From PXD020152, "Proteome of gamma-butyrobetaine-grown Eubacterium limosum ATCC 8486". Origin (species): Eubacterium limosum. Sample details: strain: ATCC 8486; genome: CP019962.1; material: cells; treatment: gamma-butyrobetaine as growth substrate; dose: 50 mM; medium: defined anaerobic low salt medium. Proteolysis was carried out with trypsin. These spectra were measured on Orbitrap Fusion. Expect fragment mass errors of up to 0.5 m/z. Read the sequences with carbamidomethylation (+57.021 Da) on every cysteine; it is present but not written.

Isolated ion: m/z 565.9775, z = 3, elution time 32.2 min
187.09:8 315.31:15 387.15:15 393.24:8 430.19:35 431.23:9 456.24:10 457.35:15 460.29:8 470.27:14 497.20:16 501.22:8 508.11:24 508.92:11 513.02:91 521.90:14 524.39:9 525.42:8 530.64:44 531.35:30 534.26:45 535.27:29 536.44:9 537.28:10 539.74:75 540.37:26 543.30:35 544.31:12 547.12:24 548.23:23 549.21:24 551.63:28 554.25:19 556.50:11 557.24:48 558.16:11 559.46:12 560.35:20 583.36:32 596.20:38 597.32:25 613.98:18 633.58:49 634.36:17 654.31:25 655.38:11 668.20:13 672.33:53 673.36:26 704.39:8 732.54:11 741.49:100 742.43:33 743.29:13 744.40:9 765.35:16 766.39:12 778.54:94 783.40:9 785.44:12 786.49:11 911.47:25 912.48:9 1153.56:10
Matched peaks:
m/z 513.02: b9++
m/z 672.33: y6+
m/z 633.58: b11++
m/z 557.24: y10++
m/z 430.19: y4+
m/z 543.30: y5+
m/z 583.36: b5+
m/z 673.36: y6+ 13C
m/z 654.31: b6+ or y6-H2O+
m/z 911.47: b8+
m/z 613.98: y11++
m/z 457.35: y8++
m/z 315.31: y3+
m/z 521.90: y9++
m/z 470.27: b4+
m/z 785.44: y7+
m/z 544.31: y5+ 13C
m/z 1153.56: b10+
m/z 456.24: b8++
m/z 431.23: y4+ 13C
m/z 912.48: b8+ 13C
m/z 783.40: b7+
m/z 393.24: y7++
Hits:
- VQEIIAEQLELDPAK [99%]
Modifications: none
Elemental formula: C75H126N18O26
Explained intensity: 37%
Source protein: Acyl carrier protein (acpP, A0AAC9QW15)
Location: 8-22
Organism: Eubacterium limosum
Order taken from the database: V1-I4, P13-K15